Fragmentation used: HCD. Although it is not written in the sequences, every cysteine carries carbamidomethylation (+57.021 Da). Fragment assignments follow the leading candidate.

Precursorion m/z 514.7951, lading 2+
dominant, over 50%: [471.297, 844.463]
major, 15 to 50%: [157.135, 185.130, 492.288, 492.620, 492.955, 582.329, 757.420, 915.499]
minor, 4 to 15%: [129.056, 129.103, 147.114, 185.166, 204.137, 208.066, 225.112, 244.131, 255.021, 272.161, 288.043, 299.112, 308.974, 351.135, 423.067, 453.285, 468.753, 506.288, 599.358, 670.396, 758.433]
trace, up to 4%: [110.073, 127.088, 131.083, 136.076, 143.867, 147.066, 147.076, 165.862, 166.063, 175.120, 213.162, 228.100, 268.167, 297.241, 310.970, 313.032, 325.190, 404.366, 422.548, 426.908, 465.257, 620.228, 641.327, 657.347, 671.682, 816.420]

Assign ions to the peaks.
mz,ion
129.103,y1-H2O
147.114,y1
157.135,a2
185.130,b2
204.137,y2
268.167,int. PGL
272.161,b3
325.190,int. PGLG
471.297,y5
506.288,precursor-NH3^2
582.329,y6-NH3
599.358,y6
670.396,y7
757.420,y8
844.463,y9
915.499,y10

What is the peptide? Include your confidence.
LASSAQPGLGK - 99%

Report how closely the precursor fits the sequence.
Expected m/z 514.7904; deviation +9.2 ppm.